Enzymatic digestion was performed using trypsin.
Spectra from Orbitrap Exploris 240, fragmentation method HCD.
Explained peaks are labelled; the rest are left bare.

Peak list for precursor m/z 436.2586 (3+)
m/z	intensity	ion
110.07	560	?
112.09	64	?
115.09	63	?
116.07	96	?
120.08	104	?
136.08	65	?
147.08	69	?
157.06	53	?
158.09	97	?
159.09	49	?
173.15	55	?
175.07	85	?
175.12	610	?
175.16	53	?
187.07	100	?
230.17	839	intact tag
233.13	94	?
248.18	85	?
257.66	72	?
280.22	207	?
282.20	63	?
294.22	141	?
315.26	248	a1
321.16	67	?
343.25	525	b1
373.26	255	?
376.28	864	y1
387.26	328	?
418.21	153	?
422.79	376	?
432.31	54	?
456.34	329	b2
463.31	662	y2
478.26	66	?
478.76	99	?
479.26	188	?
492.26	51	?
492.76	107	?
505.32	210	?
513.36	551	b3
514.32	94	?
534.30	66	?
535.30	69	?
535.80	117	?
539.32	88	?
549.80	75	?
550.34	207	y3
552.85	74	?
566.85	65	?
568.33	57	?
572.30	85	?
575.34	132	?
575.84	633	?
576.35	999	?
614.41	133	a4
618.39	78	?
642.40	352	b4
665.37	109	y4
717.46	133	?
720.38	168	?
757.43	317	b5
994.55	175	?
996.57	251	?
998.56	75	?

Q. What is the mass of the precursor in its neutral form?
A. Multiplying (m/z − 1.00728) by 3 gives a neutral mass of 1305.754 Da.

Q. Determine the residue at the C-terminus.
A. K = lysine.

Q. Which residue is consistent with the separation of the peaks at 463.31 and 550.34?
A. The interval measures 87.03 and matches serine (S), residue mass 87.03.

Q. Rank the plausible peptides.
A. [TMT6plex]-ILGEDSSK[TMT6plex] (confidence 99%)

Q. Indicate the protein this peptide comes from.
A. Serpin B6 (Serpinb6, Q60854), residues 18 to 25; number of other genes with the same peptide: 1.

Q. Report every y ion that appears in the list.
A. y1, y2, y3 and y4.

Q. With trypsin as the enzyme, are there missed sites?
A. The peptide contains none.

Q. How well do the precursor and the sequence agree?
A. Using the theoretical m/z of 436.2588, one obtains an error of -0.5 ppm.